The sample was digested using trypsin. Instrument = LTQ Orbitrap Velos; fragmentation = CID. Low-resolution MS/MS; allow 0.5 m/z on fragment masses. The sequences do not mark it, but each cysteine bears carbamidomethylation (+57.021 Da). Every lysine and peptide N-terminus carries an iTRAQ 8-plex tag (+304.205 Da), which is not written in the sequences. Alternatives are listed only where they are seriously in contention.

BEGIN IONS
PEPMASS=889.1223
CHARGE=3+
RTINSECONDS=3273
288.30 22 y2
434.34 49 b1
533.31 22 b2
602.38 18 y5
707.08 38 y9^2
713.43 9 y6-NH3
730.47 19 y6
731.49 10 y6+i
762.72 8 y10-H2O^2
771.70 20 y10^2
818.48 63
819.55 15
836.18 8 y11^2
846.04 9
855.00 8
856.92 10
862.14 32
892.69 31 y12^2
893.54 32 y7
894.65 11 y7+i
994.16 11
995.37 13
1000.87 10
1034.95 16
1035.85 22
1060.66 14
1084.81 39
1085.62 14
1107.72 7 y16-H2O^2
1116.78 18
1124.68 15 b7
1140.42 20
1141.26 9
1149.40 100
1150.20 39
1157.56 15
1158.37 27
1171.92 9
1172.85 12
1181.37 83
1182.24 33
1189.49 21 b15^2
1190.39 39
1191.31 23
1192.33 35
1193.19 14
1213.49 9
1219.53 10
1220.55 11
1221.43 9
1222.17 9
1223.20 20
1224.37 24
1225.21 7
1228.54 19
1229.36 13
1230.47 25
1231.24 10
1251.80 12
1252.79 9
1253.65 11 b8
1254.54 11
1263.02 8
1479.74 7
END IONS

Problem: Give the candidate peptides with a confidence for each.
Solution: {"EVM[Oxidation]SDLEESKYQNAELR": "99%"}

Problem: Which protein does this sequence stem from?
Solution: AMP deaminase 2 (Ampd2, Q02356, Rattus norvegicus), residues 470 to 486.

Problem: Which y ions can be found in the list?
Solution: y2, y5, y6, y7, y9, y10, y11 and y12.